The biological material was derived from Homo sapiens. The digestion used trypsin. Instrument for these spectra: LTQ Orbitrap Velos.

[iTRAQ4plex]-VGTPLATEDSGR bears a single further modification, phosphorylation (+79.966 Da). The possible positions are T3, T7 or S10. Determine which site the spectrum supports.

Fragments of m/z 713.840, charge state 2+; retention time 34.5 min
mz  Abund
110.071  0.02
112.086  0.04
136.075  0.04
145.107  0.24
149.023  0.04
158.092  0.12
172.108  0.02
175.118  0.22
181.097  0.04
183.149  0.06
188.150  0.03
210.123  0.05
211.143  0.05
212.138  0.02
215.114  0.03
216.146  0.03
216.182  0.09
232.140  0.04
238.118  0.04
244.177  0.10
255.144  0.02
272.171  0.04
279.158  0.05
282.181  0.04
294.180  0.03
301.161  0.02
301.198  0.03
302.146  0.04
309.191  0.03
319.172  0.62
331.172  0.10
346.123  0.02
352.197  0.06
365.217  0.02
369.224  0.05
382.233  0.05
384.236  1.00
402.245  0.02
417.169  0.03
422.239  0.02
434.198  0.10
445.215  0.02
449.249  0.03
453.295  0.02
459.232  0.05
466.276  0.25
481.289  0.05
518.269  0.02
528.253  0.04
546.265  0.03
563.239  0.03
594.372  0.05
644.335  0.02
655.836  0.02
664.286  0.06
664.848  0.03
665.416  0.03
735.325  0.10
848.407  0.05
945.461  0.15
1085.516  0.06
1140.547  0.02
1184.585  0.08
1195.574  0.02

Site = T3; peptide = [iTRAQ4plex]-VGT[Phospho]PLATEDSGR. The site that agrees with y6 at 664.286, y7 at 735.325 and y9 at 945.461 is T3 and not T7. Judged by y3 at 319.172, y4 at 434.198 and y9 at 945.461, the fit is to T3 and not to S10.

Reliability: 0.99
Peak identities: imm(R-NH3) 112.086; intact tag 145.107; y1-NH3 158.092; y1 175.118; internal-PL-CO 183.149; internal-PL 211.143; y2-NH3 215.114; a1 216.182; y2 232.140; b1 244.177; internal-PLA 282.181; y3-H2O 301.161; b2 301.198; y3-NH3 302.146; y3 319.172; internal-TED 346.123; b3-H3PO4 384.236; y4-NH3 417.169; y4 434.198; b4-H3PO4 481.289; y5 563.239; b5-H3PO4 594.372; y6 664.286; p-H3PO4^2+ 664.848; y7 735.325; y8 848.407; y9 945.461; y11-H3PO4 1085.516